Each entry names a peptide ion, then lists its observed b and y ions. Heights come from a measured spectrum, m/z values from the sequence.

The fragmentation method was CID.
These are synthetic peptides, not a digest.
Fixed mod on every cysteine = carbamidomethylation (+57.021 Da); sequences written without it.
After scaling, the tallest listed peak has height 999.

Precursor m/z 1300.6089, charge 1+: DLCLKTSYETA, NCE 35
m/z=389.149 | int=110 | label=b3; m/z=502.233 | int=90 | label=b4; m/z=630.328 | int=70 | label=b5; m/z=671.288 | int=30 | label=y6; m/z=731.376 | int=280 | label=b6
m/z=799.383 | int=190 | label=y7; m/z=818.408 | int=150 | label=b7; m/z=912.467 | int=100 | label=y8; m/z=981.471 | int=280 | label=b8; m/z=1072.498 | int=110 | label=y9
m/z=1110.514 | int=480 | label=b9; m/z=1185.582 | int=350 | label=y10; m/z=1211.561 | int=999 | label=b10

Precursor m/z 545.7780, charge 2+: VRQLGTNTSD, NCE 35
m/z=221.077 | int=114 | label=y2; m/z=256.177 | int=25 | label=b2; m/z=322.124 | int=38 | label=y3; m/z=384.235 | int=89 | label=b3; m/z=385.219 | int=13 | label=b7^2
m/z=436.167 | int=278 | label=y4; m/z=479.259 | int=405 | label=b9^2; m/z=496.244 | int=329 | label=y9^2; m/z=497.319 | int=607 | label=b4; m/z=537.215 | int=999 | label=y5
m/z=554.341 | int=25 | label=b5; m/z=594.237 | int=202 | label=y6; m/z=655.389 | int=240 | label=b6; m/z=707.321 | int=76 | label=y7; m/z=769.432 | int=202 | label=b7
m/z=835.379 | int=152 | label=y8; m/z=870.479 | int=405 | label=b8; m/z=957.511 | int=25 | label=b9

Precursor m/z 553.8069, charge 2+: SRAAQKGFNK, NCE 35
m/z=244.140 | int=260 | label=b2; m/z=257.640 | int=50 | label=b5^2; m/z=261.156 | int=240 | label=y2; m/z=315.178 | int=60 | label=b3; m/z=321.688 | int=30 | label=b6^2
m/z=350.198 | int=20 | label=b7^2; m/z=386.215 | int=200 | label=b4; m/z=396.722 | int=80 | label=y7^2; m/z=408.224 | int=240 | label=y3; m/z=423.733 | int=220 | label=b8^2
m/z=432.240 | int=220 | label=y8^2; m/z=465.246 | int=999 | label=y4; m/z=480.754 | int=430 | label=b9^2; m/z=510.291 | int=200 | label=y9^2; m/z=514.273 | int=579 | label=b5
m/z=593.341 | int=210 | label=y5; m/z=642.368 | int=919 | label=b6; m/z=699.390 | int=250 | label=b7; m/z=721.399 | int=60 | label=y6; m/z=792.436 | int=70 | label=y7
m/z=846.458 | int=549 | label=b8; m/z=863.473 | int=240 | label=y8; m/z=960.501 | int=300 | label=b9